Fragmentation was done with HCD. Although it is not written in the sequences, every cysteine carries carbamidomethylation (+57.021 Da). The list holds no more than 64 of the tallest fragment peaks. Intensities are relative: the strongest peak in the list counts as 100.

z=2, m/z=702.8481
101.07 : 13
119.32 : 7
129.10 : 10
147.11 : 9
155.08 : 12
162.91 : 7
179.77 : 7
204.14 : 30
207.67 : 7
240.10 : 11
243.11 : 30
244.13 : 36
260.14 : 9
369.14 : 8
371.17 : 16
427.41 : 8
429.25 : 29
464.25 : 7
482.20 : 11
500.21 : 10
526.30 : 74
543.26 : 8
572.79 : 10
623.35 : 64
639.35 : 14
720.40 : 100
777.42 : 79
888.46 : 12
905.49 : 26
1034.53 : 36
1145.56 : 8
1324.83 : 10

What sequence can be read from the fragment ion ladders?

The precursor has m/z 702.8481 and charge 2+, which gives a neutral mass of 1403.682 Da.

The y series goes from the C-terminus, and its starting value is water plus a proton (19.018):
y1 147.11: +128.09 = K
y2 204.14: +57.03 = G
y4 429.25: +225.11 = a mass that would fit P + Q
y5 526.30: +97.05 = P
y6 623.35: +97.05 = P
y7 720.40: +97.05 = P
y8 777.42: +57.02 = G
y9 905.49: +128.07 = Q
y10 1034.53: +129.04 = maybe E
What is left from the last y ion to MH+: 370.16 = unidentified residues

b-ion series, N-terminus onward, starting at 1.007 (a proton):
b(n) 243.11: +242.10 = a mass that would fit N + Q
b(n) 371.17: +128.06 = Q
b(n) 500.21: +129.04 = maybe E

From these steps alone: [242.10 Da]Q[129.04 Da]QGPPP[225.11 Da]GK.

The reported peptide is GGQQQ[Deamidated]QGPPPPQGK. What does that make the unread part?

GGQ weighs 242.102, for the gap of 242.10.
Q[Deamidated] weighs 129.043, for the gap of 129.04.
PQ weighs 225.111, for the gap of 225.11.
Whole peptide: calculated 1403.679 Da, measured 1403.682.

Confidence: 0.99
What each peak is:
  720.40 y7
  777.42 y8
  526.30 y5
  623.35 y6
  1034.53 y10
  204.14 y2
  243.11 b3
  429.25 y4
  905.49 y9
  371.17 b4
  101.07 Q immonium
  888.46 y9-NH3
  155.08 int. GP
  482.20 b5-H2O
  500.21 b5
  129.10 y1-H2O
  147.11 y1
  1145.56 y11-NH3